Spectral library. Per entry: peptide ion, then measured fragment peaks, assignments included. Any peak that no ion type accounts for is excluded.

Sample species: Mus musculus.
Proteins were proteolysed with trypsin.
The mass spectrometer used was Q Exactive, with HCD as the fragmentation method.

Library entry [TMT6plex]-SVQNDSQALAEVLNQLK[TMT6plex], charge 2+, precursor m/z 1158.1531
(185.129, 2.3) <internal AL>
(201.087, 2.5) <internal AE>
(228.134, 2.4) <internal VQ>
(230.170, 100.0) <cleaved tag>
(243.109, 2.3) <internal QN>
(256.165, 2.1) <internal ALA>
(289.208, 12.3) <a1>
(314.171, 2.0) <internal LAE>
(317.202, 46.5) <b1>
(376.276, 52.1) <y1>
(388.276, 14.3) <a2>
(398.260, 4.7) <b2-H2O>
(416.271, 25.4) <b2>
(489.360, 28.1) <y2>
(516.336, 6.3) <a3>
(544.330, 23.3) <b3>
(599.406, 2.1) <y3-H2O>
(600.392, 4.5) <y3-NH3>
(617.416, 11.6) <y3>
(658.375, 11.5) <b4>
(714.437, 2.8) <y4-NH3>
(731.461, 15.5) <y4>
(756.371, 2.0) <b5-NH3>
(773.399, 41.0) <b5>
(844.544, 15.1) <y5>
(860.433, 5.5) <b6>
(943.616, 5.4) <y6>
(960.492, 2.6) <a7>
(988.488, 13.5) <b7>
(1041.520, 1.9) <b8-H2O>
(1059.530, 21.3) <b8>
(1072.657, 6.6) <y7>
(1143.698, 12.7) <y8>
(1155.583, 2.0) <b9-NH3>
(1172.611, 11.8) <b9>
(1243.648, 5.0) <b10>
(1256.779, 4.1) <y9>
(1327.811, 2.6) <y10>
(1372.688, 6.8) <b11>
Est. probability: 99%

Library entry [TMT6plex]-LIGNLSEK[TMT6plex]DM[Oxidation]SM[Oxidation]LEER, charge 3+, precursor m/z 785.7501
(112.087, 4.1) <immonium R-NH3>
(158.093, 5.8) <y1-NH3>
(175.119, 36.6) <y1>
(230.171, 100.0) <cleaved tag>
(287.136, 4.0) <y2-NH3>
(304.162, 32.5) <y2>
(315.260, 12.8) <a1>
(343.255, 22.9) <b1>
(456.340, 10.7) <b2>
(513.363, 4.9) <b3>
(627.404, 11.5) <b4>
(657.414, 4.8) <b8^2+>
(714.927, 17.8) <b9^2+>
(716.359, 3.3) <y6-CH4SO>
(740.486, 3.9) <b5>
(956.561, 3.7) <b7>
Est. probability: 99%

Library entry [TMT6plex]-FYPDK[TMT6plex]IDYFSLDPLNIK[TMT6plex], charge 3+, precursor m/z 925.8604
(120.081, 5.1) <immonium F>
(136.076, 3.9) <immonium Y>
(183.150, 8.1) <internal PL-CO>
(211.145, 5.5) <internal PL>
(230.171, 100.0) <cleaved tag>
(325.187, 11.5) <internal PLN>
(349.244, 14.0) <a1>
(376.276, 46.1) <y1>
(377.239, 43.3) <b1>
(438.272, 2.8) <internal PLNI>
(489.360, 18.4) <y2>
(512.308, 11.4) <a2>
(540.303, 25.4) <b2>
(555.325, 8.0) <b5^2+>
(586.377, 11.3) <y3-NH3>
(603.404, 25.0) <y3>
(611.865, 3.3) <b6^2+>
(669.379, 58.9) <b7^2+>
(716.489, 4.4) <y4>
(750.912, 6.4) <b8^2+>
(751.413, 6.9) <b8^2+ M+1>
(752.382, 20.8) <b4>
(796.515, 3.2) <y5-NH3>
(798.455, 7.3) <internal PDK[TMT6plex]ID>
(813.540, 63.8) <y5>
(824.441, 4.3) <b9^2+>
(824.947, 5.5) <b9^2+ M+1>
(858.958, 5.6) <b10-H2O^2+>
(867.962, 5.7) <b10^2+>
(928.567, 4.0) <y6>
(961.525, 5.7) <internal PDK[TMT6plex]IDY>
(982.018, 15.0) <b12^2+>
Est. probability: 99%

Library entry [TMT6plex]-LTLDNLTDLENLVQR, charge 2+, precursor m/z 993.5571
(101.072, 2.0) <immonium Q>
(158.092, 2.5) <y1-NH3>
(175.119, 24.6) <y1>
(228.135, 3.1) <internal NL>
(230.170, 100.0) <cleaved tag>
(243.134, 3.8) <internal LE>
(286.151, 6.9) <y2-NH3>
(315.259, 20.6) <a1>
(329.182, 2.9) <internal NLT>
(343.254, 37.0) <b1>
(357.177, 2.3) <internal LEN>
(402.246, 3.1) <y3>
(416.306, 2.1) <a2>
(444.302, 20.5) <b2>
(515.330, 3.3) <y4>
(557.385, 6.4) <b3>
(612.346, 2.9) <y5-NH3>
(629.371, 17.7) <y5>
(672.413, 36.9) <b4>
(786.455, 11.5) <b5>
(871.497, 25.1) <y7>
(899.537, 7.7) <b6>
(985.047, 2.8) <prec-NH3^2+>
(1000.580, 2.2) <b7>
(1001.590, 2.2) <b7 M+1>
(1087.566, 5.6) <y9>
(1115.613, 13.4) <b8>
(1314.698, 9.7) <y11>
(1315.702, 13.3) <y11 M+1>
(1429.725, 2.7) <y12>
(1471.773, 2.1) <b11>
(1643.855, 5.9) <y14>
Est. probability: 99%